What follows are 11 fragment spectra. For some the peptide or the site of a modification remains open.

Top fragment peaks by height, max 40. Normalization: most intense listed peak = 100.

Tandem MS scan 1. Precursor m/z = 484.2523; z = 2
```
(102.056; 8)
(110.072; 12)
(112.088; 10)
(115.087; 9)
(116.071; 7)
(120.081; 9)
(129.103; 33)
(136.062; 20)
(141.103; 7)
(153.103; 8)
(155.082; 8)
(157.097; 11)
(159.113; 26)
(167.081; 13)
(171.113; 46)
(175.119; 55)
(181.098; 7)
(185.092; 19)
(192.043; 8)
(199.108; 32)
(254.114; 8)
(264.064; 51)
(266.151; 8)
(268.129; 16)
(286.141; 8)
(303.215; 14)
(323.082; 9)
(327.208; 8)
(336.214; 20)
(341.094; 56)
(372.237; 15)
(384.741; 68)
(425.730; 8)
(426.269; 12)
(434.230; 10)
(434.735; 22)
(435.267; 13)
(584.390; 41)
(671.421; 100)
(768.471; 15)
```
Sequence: TPSVLS[+79.9663]KR (prob. 99%)
Fragment matches:
112.088  immonium R-NH3
157.097  int PS-CO
167.081  int PS-H2O
171.113  a2
175.119  y1
181.098  b2-H2O
185.092  int PS
199.108  b2
268.129  b3-H2O
286.141  b3
303.215  y2
336.214  y6-H3PO4^2+
372.237  y3-H3PO4
384.741  y7-H3PO4^2+
435.267  precursor-H3PO4^2+
584.390  y5-H3PO4
671.421  y6-H3PO4
768.471  y7-H3PO4

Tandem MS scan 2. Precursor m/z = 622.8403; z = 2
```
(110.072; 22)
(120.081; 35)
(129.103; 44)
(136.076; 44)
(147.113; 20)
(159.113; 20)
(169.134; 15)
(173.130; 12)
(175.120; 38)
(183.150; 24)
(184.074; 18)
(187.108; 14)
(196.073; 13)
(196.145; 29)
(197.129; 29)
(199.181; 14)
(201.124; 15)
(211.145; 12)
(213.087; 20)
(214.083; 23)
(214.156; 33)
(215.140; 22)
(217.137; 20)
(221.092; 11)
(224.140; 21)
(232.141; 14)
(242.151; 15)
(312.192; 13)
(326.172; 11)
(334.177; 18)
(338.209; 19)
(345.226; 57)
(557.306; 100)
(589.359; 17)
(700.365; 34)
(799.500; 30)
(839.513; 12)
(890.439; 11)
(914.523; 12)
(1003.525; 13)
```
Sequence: QLLAFDPDLGR (prob. 90%)
Fragment matches:
120.081  immonium F
175.120  y1
214.156  a2
224.140  b2-H2O
232.141  y2
242.151  b2
326.172  int PDL
338.209  b3-NH3
345.226  y3
557.306  y5
890.439  y8
1003.525  y9

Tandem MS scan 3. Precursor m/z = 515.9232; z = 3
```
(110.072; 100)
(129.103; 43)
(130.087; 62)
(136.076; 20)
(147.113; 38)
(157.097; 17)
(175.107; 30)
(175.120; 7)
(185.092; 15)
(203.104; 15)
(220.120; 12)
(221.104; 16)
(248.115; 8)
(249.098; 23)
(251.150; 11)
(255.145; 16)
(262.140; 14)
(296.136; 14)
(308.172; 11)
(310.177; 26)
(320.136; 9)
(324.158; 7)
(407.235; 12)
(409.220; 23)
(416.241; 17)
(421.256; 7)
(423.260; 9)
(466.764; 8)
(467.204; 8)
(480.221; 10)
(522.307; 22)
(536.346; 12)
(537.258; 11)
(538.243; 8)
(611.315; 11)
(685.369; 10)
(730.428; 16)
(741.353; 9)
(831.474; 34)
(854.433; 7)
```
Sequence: QHAFAHIDNHLDK (prob. 90%)
Fragment matches:
110.072  immonium H
129.103  y1-H2O
130.087  y1-NH3
147.113  y1
248.115  b2-H2O
249.098  b2-NH3
262.140  y2
320.136  b3-NH3
467.204  b4-NH3
480.221  int HIDN
537.258  b5-H2O
538.243  b5-NH3
741.353  y6
854.433  y7

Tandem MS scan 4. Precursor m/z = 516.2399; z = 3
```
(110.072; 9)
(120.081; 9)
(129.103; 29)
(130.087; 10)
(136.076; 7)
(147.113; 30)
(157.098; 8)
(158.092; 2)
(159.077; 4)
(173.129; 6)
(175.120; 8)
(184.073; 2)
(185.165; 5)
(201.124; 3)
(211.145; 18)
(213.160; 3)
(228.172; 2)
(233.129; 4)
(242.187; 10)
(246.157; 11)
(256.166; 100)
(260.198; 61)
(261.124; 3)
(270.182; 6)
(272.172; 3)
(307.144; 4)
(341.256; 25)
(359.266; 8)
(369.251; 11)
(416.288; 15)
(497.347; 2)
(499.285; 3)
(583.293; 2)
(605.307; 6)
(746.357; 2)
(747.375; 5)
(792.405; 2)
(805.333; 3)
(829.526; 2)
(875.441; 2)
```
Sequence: NDFTGHQAAPFDAR (prob. 90%)
Fragment matches:
110.072  immonium H
120.081  immonium F
158.092  y1-NH3
175.120  y1
246.157  y2
605.307  y5
747.375  y7
875.441  y8

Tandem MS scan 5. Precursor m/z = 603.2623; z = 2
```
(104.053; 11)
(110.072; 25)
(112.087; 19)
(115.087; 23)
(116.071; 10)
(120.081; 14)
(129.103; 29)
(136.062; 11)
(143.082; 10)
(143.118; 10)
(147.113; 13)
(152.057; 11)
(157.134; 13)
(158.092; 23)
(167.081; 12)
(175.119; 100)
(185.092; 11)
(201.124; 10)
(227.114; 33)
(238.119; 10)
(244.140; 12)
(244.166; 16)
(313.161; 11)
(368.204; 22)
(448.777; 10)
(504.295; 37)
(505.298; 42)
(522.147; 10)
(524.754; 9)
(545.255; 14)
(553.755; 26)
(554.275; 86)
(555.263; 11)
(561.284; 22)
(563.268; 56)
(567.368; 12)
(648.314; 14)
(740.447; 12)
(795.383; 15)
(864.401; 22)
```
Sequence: SRS[+79.9663]FSPASMR (prob. 99%)
Fragment matches:
104.053  immonium M
112.087  immonium R-NH3
120.081  immonium F
158.092  y1-NH3
167.081  int SP-H2O
175.119  y1
185.092  int SP
227.114  b2-NH3
244.140  b2
313.161  b3-H3PO4
554.275  precursor-H3PO4^2+
561.284  y5
648.314  y6
795.383  y7
864.401  y8-H3PO4

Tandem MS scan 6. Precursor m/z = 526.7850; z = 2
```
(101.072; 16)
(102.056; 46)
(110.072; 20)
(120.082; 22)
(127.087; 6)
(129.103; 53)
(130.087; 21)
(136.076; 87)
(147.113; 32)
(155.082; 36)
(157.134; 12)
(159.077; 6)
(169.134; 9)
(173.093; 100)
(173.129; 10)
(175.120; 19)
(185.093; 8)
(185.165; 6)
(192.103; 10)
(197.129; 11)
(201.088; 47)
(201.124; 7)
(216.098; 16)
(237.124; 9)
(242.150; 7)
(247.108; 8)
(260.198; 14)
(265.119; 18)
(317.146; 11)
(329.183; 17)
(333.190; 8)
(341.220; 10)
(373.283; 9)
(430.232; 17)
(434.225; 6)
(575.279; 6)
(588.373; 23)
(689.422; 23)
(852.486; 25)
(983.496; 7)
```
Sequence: AEYTSQLIK (prob. 99%)
Fragment matches:
101.072  immonium Q
102.056  immonium E
129.103  y1-H2O
130.087  y1-NH3
136.076  immonium Y
147.113  y1
173.093  a2
201.088  b2
216.098  int SQ
237.124  int YT-CO
242.150  int QL
247.108  int YT-H2O
260.198  y2
265.119  int YT
317.146  int TSQ
329.183  int SQL
373.283  y3
430.232  int TSQL
588.373  y5
689.422  y6
852.486  y7

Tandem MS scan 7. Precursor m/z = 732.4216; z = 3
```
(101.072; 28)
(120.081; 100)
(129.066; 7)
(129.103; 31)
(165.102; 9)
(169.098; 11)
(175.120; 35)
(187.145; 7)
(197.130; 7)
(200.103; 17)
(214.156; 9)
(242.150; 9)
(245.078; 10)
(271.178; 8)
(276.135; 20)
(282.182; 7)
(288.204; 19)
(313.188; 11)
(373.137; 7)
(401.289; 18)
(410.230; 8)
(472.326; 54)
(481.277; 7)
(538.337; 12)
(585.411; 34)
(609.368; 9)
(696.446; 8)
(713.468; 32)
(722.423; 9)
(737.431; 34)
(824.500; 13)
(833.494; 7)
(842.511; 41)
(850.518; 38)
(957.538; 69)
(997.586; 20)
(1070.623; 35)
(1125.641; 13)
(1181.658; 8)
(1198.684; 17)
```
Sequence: KPALQAQLFQLDEQIALLR (prob. 99%)
Fragment matches:
101.072  immonium Q
120.081  immonium F
169.098  int PA
175.120  y1
197.130  b4-NH3^2+
200.103  int QA
214.156  int LQ-CO
242.150  int LQ
245.078  int DE
271.178  y2-NH3
276.135  int FQ
282.182  int PAL
288.204  y2
313.188  int ALQ
373.137  int DEQ
401.289  y3
472.326  y4
481.277  int PALQA
538.337  b5
585.411  y5
609.368  b6
696.446  y6-NH3
713.468  y6
737.431  b7
824.500  y7-H2O
833.494  b8-NH3
842.511  y7
850.518  b8
957.538  y8
997.586  b9
1070.623  y9
1125.641  b10
1181.658  y10-NH3
1198.684  y10

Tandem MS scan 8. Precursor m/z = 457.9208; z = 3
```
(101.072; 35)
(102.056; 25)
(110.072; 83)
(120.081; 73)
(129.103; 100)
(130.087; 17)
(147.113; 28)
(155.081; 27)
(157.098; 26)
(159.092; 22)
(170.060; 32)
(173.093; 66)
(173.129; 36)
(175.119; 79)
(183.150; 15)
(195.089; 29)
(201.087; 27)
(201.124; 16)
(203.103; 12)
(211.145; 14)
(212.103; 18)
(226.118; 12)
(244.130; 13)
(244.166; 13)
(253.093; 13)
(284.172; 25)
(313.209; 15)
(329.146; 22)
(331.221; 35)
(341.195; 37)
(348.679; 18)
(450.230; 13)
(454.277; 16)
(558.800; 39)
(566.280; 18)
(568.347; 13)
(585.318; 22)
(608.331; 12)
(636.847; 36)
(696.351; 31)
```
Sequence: VGVSISFVHDRR (prob. 90%)
Fragment matches:
110.072  immonium H
120.081  immonium F
129.103  a2
157.098  b2
173.129  int SI-CO
175.119  y1
201.124  int SI
226.118  int GVS-H2O
244.130  int GVS
253.093  int HD
313.209  y2-H2O
331.221  y2
450.230  y7-NH3^2+
558.800  y9^2+
566.280  y4-NH3
608.331  y10^2+
636.847  y11^2+

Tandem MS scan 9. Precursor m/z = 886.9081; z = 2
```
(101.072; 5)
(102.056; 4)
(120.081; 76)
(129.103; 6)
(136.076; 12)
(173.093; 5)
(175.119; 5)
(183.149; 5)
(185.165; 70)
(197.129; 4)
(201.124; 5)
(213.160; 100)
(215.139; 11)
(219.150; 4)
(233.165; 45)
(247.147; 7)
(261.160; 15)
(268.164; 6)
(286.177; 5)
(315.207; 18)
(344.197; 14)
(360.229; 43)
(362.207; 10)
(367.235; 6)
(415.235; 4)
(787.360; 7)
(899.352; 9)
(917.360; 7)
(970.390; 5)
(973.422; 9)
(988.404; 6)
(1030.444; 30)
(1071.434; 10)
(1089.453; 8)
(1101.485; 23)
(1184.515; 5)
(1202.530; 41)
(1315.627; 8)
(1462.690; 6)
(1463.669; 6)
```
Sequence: LVFITAGGEREGS[+79.9663]EDI (prob. 90%)
Fragment matches:
102.056  immonium E
120.081  immonium F
173.093  int TA
185.165  a2
197.129  int IT-H2O
213.160  b2
215.139  int IT
233.165  int FI-CO
261.160  int FI
268.164  int ITA-H2O
286.177  int ITA
344.197  int FIT-H2O
360.229  b3
362.207  int FIT
787.360  y7-H3PO4
973.422  y9-H3PO4
1030.444  y10-H3PO4
1101.485  y11-H3PO4
1202.530  y12-H3PO4
1315.627  y13-H3PO4
1462.690  y14-H3PO4

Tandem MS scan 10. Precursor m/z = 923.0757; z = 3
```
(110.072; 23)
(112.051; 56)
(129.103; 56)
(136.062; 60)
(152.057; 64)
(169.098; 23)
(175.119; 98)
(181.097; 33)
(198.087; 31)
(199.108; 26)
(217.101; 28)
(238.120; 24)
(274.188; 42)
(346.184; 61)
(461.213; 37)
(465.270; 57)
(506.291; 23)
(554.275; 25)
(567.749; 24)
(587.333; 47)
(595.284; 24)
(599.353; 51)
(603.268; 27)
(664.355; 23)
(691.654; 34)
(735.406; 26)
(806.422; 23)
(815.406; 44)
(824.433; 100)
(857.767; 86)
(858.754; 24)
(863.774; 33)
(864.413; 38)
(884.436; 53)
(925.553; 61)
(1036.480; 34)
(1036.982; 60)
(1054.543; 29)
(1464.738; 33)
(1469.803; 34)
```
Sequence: RS[+79.9663]RT[+79.9663]PMTGQGAPAGGQGIGYTGPPHR (prob. 50%); alternatively RSRT[+79.9663]PMT[+79.9663]GQGAPAGGQGIGYTGPPHR (prob. 25%); alternatively RS[+79.9663]RTPMT[+79.9663]GQGAPAGGQGIGYTGPPHR (prob. 15%)
These differ only in where the modification sits.
Fragment matches for the first candidate:
110.072  immonium H
175.119  y1
506.291  y4
567.749  b10-H3PO4^2+
603.268  b11-H3PO4^2+
664.355  y6
884.436  y8
1054.543  y10
1464.738  y15

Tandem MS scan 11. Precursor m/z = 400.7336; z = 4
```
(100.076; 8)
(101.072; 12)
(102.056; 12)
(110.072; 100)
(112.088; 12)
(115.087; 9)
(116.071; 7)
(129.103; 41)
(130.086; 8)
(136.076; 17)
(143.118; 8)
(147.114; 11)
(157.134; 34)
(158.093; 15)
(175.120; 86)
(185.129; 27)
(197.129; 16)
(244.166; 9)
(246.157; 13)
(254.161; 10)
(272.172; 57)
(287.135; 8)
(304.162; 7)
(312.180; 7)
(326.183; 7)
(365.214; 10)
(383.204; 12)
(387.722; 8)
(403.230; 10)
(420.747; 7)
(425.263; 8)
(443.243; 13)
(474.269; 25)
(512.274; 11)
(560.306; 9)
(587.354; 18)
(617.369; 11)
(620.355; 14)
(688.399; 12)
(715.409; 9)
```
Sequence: KPRPPTAHQLAVER (prob. 90%)
Fragment matches:
101.072  immonium Q
102.056  immonium E
110.072  immonium H
112.088  immonium R-NH3
158.093  y1-NH3
175.120  y1
287.135  y2-NH3
304.162  y2
403.230  y3
474.269  y4
587.354  y5
620.355  int PRPPTA
715.409  y6

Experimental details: The sample under study is from Neurospora crassa. Mycelia lysed, reduced, alkylated, trypsin digested, C18 desalted; 200 µg peptides enriched for phosphopeptides by Fe3+-NTA IMAC; label-free LC-MS/MS on Q Exactive (HF) for global and phospho-proteome. The proteins were cleaved with trypsin.